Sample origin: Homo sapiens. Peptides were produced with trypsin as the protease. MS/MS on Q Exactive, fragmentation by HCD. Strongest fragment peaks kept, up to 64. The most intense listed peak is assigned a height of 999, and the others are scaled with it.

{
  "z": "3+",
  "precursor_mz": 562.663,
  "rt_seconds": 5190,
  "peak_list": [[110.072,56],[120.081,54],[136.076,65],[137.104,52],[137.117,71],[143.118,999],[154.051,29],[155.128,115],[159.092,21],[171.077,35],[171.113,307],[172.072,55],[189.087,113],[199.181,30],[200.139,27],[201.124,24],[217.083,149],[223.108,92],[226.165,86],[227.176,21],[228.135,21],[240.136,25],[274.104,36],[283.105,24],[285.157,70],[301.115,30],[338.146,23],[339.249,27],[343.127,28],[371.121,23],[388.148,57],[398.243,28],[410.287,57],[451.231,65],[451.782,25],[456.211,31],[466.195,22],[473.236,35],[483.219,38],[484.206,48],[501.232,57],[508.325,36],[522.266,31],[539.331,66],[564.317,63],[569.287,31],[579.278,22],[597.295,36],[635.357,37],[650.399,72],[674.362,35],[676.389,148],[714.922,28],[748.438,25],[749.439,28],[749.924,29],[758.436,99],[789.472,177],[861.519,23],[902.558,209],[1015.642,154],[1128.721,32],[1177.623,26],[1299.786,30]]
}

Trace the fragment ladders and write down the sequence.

The precursor appears at m/z 562.663 with charge 3+; its neutral mass is 1684.967 Da.

Series: y; read from: C-terminus; start: water plus a proton (19.018):
y1 155.128: +136.110 = K(+8.01)
y2 226.165: +71.037 = A
y3 339.249: +113.084 = L/I
y4 410.287: +71.038 = A
y5 539.331: +129.044 = E
y6 676.389: +137.058 = H
y7 789.472: +113.083 = L/I
y8 902.558: +113.086 = L/I
y9 1015.642: +113.084 = L/I
y10 1128.721: +113.079 = L/I
y12 1299.786: +171.065 = a gap consistent with G + N
From the last y ion to the whole peptide (MH+): 386.19 = an unread stretch

Result: {386.19}{171.065}LLLLHEALAK[+8.0142], incomplete where a mass is shown. L stands for leucine or isoleucine, which have the same mass.

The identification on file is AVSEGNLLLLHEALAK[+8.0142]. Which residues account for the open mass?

AVSE weighs 386.180, for the gap of 386.19.
GN weighs 171.064, for the gap of 171.065.
Its calculated mass is 1684.960 Da, and the precursor gives 1684.967.

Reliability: 0.98
Annotated peaks:
- 143.118: a2
- 171.113: b2
- 902.558: y8
- 789.472: y7
- 1015.642: y9
- 217.083: internal SE
- 676.389: y6
- 155.128: y1
- 189.087: internal SE-28
- 758.436: y14^2
- 226.165: y2
- 650.399: y12^2
- 137.117: y1-18
- 285.157: internal GNL
- 539.331: y5
- 451.231: internal LHEA
- 410.287: y4
- 388.148: internal SEGN
- 110.072: imm(H)
- 172.072: internal GN
- 274.104: internal SEG
- 508.325: y9^2
- 1128.721: y10
- 1299.786: y12
- 199.181: internal LL-28
- 301.115: internal EGN
- 749.924: y14-17^2
- 714.922: y13^2
- 398.243: internal GNLL
- 339.249: y3
- 200.139: internal NL-28
- 240.136: b3-18
- 451.782: y8^2
- 283.105: internal EGN-18
- 338.146: internal HEA
- 227.176: internal LL
- 228.135: internal NL